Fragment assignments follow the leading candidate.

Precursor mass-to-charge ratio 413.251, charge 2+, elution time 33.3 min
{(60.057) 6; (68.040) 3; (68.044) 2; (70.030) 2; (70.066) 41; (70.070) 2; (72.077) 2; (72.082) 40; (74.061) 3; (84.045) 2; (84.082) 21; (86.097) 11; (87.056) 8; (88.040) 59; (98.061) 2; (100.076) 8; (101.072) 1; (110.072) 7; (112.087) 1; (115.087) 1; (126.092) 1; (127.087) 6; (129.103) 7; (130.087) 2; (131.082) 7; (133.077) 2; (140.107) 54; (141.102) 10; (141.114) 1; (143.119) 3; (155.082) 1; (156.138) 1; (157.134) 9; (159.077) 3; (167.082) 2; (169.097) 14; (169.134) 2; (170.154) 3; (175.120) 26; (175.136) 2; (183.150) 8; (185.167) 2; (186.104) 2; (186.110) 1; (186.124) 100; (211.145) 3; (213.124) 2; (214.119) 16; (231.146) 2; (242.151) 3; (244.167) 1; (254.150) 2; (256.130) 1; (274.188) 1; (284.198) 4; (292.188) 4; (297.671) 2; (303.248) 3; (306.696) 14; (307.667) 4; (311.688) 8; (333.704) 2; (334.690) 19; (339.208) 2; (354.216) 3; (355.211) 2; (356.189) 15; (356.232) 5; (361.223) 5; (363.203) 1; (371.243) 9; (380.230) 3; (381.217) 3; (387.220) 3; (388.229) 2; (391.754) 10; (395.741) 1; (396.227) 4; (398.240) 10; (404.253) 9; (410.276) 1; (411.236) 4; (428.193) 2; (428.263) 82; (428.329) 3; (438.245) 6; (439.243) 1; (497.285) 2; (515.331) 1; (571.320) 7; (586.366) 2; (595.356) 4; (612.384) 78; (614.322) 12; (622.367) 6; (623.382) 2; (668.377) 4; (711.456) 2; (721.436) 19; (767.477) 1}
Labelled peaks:
mz,ion
175.120,y1 +R
274.188,y2 +V
371.243,y3 +P
428.263,y4 +G
612.384,y5 +K[Propionyl]
306.696,y5²⁺
711.456,y6 +V
356.232,y6²⁺
214.119,b2 +NV
398.240,b3 +K[Propionyl]
354.216,y3-NH3
411.236,y4-NH3
595.356,y5-NH3
380.230,b3-H2O
381.217,b3-NH3
87.056,a1
186.124,a2
127.087,int GP-CO
155.082,int GP
242.151,int K[Propionyl]G
254.150,int GPV
284.198,int VK[Propionyl]
70.066,imm. P
72.082,imm. V
112.087,imm. R-NH3
Interpretation: NVK[Propionyl]GPVR
Conf.: probable
Modified residues: propionylation on K3 | Chemical formula: C36H64N12O10 | Intensity explained: 51% | Protein: Small ribosomal subunit protein eS28 (RPS28, P62857) | Position in protein: 45-51 | Neutral mass: 824.487 Da

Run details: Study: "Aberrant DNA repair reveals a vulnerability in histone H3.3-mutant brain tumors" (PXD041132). Biological source: Homo sapiens. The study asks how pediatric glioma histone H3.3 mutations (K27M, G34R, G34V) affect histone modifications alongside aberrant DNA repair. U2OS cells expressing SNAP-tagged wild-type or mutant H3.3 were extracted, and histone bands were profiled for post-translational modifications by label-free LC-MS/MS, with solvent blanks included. The sample: strain: U2OS; material: cells (histone gel bands from total extract). The protease here was trypsin. MS instrument: Q Exactive HF | fragmentation: HCD.